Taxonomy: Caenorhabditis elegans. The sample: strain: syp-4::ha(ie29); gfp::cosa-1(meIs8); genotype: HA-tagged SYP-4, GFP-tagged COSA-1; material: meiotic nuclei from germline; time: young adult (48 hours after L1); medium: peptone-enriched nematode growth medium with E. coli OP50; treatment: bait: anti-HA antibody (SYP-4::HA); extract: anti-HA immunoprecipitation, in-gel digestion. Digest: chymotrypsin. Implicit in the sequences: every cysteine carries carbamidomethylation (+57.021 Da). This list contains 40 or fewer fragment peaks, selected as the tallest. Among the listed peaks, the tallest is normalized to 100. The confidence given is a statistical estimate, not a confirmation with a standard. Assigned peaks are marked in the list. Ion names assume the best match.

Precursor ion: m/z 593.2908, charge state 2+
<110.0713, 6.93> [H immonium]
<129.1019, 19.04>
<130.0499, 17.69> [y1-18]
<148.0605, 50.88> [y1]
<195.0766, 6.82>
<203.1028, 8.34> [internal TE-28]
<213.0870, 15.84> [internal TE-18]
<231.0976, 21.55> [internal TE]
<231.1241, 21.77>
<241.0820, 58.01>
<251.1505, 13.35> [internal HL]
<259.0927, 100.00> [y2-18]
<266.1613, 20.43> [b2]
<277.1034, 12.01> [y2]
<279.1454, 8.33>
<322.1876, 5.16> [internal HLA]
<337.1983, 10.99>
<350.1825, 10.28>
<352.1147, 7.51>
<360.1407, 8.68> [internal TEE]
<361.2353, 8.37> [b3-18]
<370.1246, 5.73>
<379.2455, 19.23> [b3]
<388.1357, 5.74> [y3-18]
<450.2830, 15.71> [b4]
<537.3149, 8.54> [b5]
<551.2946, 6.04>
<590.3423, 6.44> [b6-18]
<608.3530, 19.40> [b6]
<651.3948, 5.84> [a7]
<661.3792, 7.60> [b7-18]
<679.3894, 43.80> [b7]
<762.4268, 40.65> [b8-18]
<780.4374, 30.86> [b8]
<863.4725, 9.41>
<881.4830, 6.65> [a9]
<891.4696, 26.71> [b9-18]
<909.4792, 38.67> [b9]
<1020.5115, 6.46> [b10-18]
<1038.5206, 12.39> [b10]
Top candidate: KHLASAATEEE
Est. probability: 99%
Other possibilities: nothing close
PTMs: none; Formula: C49H80N14O20; Theoretical neutral mass: 1184.5673 Da; Precursor mass error: -0.2 ppm; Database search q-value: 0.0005; Neutral mass: 1184.567 Da; Peptide ends: one end was not made by the enzyme; Order taken from the database: K1-H2